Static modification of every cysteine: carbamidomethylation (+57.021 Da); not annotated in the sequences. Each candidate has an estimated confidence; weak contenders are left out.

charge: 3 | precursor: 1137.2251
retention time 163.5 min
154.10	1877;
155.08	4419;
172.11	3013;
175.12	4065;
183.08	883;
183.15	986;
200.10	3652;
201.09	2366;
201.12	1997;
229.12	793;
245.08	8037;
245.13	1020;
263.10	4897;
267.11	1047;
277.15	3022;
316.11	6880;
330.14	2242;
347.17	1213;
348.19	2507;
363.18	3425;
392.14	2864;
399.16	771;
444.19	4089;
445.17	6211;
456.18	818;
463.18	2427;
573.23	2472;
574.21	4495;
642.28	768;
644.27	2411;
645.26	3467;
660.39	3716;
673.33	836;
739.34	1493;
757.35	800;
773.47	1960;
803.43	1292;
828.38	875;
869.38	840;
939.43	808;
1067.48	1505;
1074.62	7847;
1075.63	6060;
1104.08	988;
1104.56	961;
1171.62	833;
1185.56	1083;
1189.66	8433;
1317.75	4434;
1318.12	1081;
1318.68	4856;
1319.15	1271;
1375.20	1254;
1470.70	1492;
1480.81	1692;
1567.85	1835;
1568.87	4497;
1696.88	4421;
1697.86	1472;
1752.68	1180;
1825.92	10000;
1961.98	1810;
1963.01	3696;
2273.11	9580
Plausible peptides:
  QAFDEAIAELDMLHEESYKDSTLIMQLLR: near certain, 99%
Elemental formula: C149H237N37O50S2 | Monoisotopic mass: 3408.6581 Da | Backbone bonds with an ion: 13 of 28 | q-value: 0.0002
Marked peaks: 1825.92 [y15] | 1189.66 [y10] | 245.08 [int(DE)] | 1074.62 [y9] | 316.11 [int(DEA)] | 445.17 [b4-NH3] | 263.10 [int(FD)] | 574.21 [b5-NH3] | 1317.75 [y11] | 1696.88 [y14] | 444.19 [b4-H2O] | 175.12 [y1] | 660.39 [y5] | 1963.01 [y16] | 200.10 [b2] | 645.26 [b6-NH3] | 172.11 [a2] | 392.14 [int(FDE)] | 573.23 [b5-H2O] | 463.18 [int(AFDE)] | 644.27 [b6-H2O] | 201.09 [int(EA)] | 330.14 [b3-NH3] | 201.12 [int(LD-CO)] | 773.47 [y6] | 1567.85 [y13] | 1480.81 [y12] | 347.17 [b3] | 1185.56 [b11-H2O] | 267.11 [int(HE)] | 183.08 [b2-NH3] | 828.38 [b8-H2O] | 757.35 [b7-H2O] | 229.12 [int(LD)]

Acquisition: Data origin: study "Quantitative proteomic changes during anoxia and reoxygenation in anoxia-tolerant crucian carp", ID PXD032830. Experimental condition: organism: Carassius carassius. Digestion of the proteins employed trypsin. Spectra from Q Exactive.